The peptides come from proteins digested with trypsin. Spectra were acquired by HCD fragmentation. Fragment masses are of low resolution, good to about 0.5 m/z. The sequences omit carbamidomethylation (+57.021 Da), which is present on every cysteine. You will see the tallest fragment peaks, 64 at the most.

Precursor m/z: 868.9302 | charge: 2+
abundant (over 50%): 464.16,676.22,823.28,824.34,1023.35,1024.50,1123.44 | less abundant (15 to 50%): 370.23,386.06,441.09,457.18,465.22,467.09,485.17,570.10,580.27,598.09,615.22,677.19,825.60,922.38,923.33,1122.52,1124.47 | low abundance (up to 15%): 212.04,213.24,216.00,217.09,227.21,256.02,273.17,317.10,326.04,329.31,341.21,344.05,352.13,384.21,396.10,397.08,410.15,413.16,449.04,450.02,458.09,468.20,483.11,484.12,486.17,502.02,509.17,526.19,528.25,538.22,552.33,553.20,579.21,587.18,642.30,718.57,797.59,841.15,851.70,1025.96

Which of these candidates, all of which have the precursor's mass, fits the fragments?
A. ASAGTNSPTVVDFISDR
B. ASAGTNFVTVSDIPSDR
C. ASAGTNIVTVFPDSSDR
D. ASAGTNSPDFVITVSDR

C, ASAGTNIVTVFPDSSDR. The counts of b and y ions that match are 3 for A, 2 for B, 9 for C and 2 for D.

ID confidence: firm, 99%
Peak assignments:
y4	464.16
y5	579.21
y6	676.22
y7	823.28
y8	922.38
y9	1023.35
y10	1122.52
b6	502.02
b7	615.22
b3-H2O	212.04
b6-NH3	485.17
a7	587.18
y4 13C	465.22
y6 13C	677.19